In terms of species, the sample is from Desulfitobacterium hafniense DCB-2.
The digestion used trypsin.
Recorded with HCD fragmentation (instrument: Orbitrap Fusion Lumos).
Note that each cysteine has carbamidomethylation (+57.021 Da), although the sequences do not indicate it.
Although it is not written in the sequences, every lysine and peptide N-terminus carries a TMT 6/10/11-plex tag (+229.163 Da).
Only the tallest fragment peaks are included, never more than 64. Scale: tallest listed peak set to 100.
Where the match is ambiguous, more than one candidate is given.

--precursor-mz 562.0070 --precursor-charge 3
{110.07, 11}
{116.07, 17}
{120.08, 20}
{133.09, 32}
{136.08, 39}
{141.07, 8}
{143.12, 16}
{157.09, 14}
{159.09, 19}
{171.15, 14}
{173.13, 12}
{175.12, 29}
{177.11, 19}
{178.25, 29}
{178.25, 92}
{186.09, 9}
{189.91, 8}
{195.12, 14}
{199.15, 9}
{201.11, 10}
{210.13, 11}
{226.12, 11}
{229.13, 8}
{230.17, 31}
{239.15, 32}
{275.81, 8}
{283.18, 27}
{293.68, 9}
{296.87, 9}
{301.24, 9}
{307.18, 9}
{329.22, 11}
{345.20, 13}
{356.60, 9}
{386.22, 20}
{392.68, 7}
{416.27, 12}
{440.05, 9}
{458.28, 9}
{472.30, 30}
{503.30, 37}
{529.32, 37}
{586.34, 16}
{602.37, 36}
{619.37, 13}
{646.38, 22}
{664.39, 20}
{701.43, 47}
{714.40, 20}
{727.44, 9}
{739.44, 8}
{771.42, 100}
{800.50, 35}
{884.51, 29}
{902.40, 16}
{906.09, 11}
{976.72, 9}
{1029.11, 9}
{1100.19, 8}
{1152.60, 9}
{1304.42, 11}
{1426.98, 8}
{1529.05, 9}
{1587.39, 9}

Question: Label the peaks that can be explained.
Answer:
mz,ion
175.12,y1
229.13,y2-NH3
230.17,tag ion
345.20,b1
416.27,y4
458.28,b2
503.30,y5
529.32,b3
586.34,b4
602.37,y6
701.43,y7
714.40,b5
771.42,b6
800.50,y8
884.51,b7

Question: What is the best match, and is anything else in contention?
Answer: DIAGQGIVVVSGLAR
Assignment confidence: confident, 99%